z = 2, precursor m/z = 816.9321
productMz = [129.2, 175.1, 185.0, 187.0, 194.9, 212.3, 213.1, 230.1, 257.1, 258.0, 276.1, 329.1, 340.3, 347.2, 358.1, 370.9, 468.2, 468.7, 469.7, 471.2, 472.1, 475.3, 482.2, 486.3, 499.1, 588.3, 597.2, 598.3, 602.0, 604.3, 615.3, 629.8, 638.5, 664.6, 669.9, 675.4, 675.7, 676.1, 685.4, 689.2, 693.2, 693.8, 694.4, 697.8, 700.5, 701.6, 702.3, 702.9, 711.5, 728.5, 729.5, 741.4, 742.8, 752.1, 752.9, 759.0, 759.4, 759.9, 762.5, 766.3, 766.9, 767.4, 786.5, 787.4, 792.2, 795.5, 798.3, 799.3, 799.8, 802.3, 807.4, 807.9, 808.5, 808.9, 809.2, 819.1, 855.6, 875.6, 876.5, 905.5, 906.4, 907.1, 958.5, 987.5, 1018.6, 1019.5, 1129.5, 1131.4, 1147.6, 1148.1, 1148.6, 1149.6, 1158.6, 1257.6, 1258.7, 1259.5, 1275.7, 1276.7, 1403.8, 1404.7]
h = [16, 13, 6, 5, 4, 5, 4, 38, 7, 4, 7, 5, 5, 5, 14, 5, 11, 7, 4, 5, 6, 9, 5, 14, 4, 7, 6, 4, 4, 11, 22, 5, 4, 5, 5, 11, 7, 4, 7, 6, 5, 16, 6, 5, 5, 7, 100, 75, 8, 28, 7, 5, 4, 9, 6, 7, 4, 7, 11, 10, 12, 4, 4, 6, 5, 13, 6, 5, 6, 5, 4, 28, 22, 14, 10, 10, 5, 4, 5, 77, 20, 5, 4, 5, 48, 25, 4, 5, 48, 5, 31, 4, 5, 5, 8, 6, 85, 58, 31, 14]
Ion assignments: y1 = 175.1, y3 = 347.2, y4 = 475.3, y5 = 604.3, y6 = 675.4, y8 = 905.5, y9 = 1018.6, y10 = 1147.6, y11 = 1275.7, y11(2+) = 638.5, y12 = 1403.8, y12(2+) = 702.3, y13(2+) = 766.9, b2 = 230.1, b3 = 358.1, b4 = 486.3, b5 = 615.3, b6 = 728.5, b8 = 958.5, b10 = 1158.6, y10-H2O = 1129.5, y11-H2O = 1257.6, b2-H2O = 212.3, b3-H2O = 340.3, b6-NH3 = 711.5, a6 = 700.5, p-H2O(2+) = 807.9, b6 iso1 = 729.5, y8 iso1 = 906.4, y9 iso1 = 1019.5, y11 iso1 = 1276.7, y12 iso1 = 1404.7
Proposed peptides:
1. TKKQELSE[Methyl]AEQATR 85%
2. none of these 15%
Error: +1.1 ppm
Matched intensity: 59%
Cleavages seen: 11 of 13
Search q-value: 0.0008
Source protein: Complement C3 (C3, P01024)
Location: 426-439
Organism: Homo sapiens
Measured neutral mass: 1631.850 Da

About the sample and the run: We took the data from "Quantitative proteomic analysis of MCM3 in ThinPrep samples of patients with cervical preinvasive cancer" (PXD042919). The sample analysed here came from Homo sapiens. Recorded for this sample: material: cervical cytology cells (ThinPrep liquid-based sample); method: Orbitrap Fusion, DDA. The digestion used trypsin. Fragment tolerance: 0.5 m/z.